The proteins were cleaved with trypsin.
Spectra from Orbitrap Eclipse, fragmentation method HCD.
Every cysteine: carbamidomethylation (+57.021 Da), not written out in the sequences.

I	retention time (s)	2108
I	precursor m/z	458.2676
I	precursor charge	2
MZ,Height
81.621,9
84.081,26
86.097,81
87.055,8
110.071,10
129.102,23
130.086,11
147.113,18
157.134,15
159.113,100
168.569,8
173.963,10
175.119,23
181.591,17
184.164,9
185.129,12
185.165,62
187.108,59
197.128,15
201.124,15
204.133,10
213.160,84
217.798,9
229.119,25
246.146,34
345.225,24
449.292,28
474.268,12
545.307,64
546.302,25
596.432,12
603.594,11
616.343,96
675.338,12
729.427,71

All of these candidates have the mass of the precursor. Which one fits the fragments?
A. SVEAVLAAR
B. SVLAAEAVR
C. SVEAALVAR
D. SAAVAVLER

The peptide is SVLAAEAVR (B). Matched fragment ions of the b and y series: 3 for A, 7 for B, 4 for C and 1 for D.

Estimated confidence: 99%
Assignments: 86.097: imm L/I; 157.134: int(LA-CO); 159.113: a(2); 175.119: y(1); 185.129: int(LA); 185.165: int(VL-CO); 187.108: b(2); 213.160: int(VL); 345.225: y(3); 474.268: y(4); 545.307: y(5); 616.343: y(6); 729.427: y(7)